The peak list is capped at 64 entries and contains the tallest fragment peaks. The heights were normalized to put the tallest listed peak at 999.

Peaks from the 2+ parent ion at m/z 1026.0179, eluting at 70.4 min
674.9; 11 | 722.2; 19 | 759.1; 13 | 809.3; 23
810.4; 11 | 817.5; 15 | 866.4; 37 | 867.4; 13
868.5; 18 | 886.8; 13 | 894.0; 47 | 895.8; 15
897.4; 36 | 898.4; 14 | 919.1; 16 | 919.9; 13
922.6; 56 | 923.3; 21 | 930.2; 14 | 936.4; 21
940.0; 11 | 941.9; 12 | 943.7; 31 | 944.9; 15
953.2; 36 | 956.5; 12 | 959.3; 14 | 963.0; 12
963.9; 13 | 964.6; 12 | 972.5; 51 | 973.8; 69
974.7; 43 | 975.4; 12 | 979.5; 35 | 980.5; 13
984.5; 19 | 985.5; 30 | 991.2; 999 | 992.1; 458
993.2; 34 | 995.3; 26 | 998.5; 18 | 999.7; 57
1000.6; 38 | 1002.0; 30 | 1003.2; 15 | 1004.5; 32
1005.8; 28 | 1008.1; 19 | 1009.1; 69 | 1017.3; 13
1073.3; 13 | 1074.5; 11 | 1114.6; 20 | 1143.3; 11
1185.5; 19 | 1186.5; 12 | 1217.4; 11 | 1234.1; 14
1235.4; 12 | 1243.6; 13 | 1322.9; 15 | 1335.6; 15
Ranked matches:
#1 [+57.0215]-SLLTLEDNELGSGNFGTVK: very low, 35%
Fragment ions: 809.3: y8 | 810.4: y8 isotope | 866.4: y9 | 867.4: y9 isotope | 979.5: y10 | 980.5: y10 isotope

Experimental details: Proteins were proteolysed with trypsin. Fragment ions were generated by CID. MS2 resolution: low (0.5 m/z tolerance).